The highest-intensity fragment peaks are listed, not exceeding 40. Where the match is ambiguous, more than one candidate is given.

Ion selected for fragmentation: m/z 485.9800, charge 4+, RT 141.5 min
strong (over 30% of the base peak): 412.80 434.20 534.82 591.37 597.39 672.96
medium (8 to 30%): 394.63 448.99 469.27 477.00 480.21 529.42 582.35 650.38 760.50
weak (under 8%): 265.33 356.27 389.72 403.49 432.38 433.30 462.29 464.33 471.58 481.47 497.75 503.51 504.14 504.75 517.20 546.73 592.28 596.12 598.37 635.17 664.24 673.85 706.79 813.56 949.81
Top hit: (tmt)-GFYYLMQELPQER and a calcium ion in place of two protons (+37.947 Da), position not fixed by the fragments (prob. 90%)
Protein's organism: Mus musculus; Precursor neutral mass: 1939.891 Da
Matched peaks: 432.38 = y3, 529.42 = y4, 265.33 = y4 2+, 469.27 = y7 2+, 534.82 = y8 2+, 591.37 = y9 2+, 672.96 = y10 2+, 434.20 = b2, 597.39 = b3, 760.50 = b4, 650.38 = b8 2+, 582.35 = y9-H2O 2+, 598.37 = b3 iso1

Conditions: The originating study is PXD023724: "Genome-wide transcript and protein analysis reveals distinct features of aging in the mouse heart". The sample derives from Mus musculus. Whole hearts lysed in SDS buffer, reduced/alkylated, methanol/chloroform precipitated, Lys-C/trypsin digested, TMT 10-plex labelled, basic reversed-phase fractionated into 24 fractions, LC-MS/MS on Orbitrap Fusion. Sample conditions: strain: Diversity Outbred; material: heart; mixed in run: 10 mice of ages 6, 12 and 18 months, both sexes. The protease used was trypsin. Instrument: Orbitrap Fusion (fragmentation by CID). Fragment masses are of low resolution, good to about 0.5 m/z.